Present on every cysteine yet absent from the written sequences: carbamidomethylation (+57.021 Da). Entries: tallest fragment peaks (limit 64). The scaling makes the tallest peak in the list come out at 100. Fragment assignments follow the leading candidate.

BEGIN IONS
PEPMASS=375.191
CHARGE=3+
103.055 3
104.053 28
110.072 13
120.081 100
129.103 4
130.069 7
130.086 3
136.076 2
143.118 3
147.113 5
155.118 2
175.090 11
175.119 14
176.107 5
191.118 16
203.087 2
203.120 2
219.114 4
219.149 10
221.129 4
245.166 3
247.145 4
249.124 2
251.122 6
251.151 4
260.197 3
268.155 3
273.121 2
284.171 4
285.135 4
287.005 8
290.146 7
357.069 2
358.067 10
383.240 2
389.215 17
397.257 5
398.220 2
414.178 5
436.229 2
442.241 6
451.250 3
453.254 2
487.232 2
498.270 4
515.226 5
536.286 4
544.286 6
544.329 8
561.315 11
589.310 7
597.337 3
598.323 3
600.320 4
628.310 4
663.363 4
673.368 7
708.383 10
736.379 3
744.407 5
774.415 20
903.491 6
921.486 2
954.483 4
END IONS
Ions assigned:
y1	147.113
y2	260.197
y3	397.257
y4	544.329
y5	673.368
y6	774.415
y7	921.486
b2	203.087
y1-H2O	129.103
y1-NH3	130.086
a2	175.090
internal-AF-CO	191.118
internal-AF	219.114
internal-FT-CO	221.129
internal-FT	249.124
internal-HL	251.151
internal-FH	285.135
internal-FHL	398.220
internal-EFH	414.178
internal-TEFH	515.226
Imm-M	104.053
Imm-H	110.072
Imm-F	120.081
Best hit: MAFTEFHLK [secure, 99%]
Mods: none
Bonds covered: 7 of 8
Protein match: Uncharacterized protein (Tb11.01.1020, Q384A3)
Position in protein: 54-62
Species: Trypanosoma brucei
Precursor neutral mass: 1122.551 Da
Order not shown by the fragments: M1-A2

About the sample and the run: The sample derives from Trypanosoma brucei. BioID streptavidin enrichment; short SDS-PAGE single band, reduction, alkylation, in-gel trypsin digest; nanoLC C18 108 min gradient on Q Exactive, positive mode, top-12 data-dependent HCD. Recorded for this sample: material: cells; time: bloodstream form. The protease here was trypsin. Acquisition was done on Q Exactive. Fragments with a clear isotope pattern were recalculated as singly charged ions.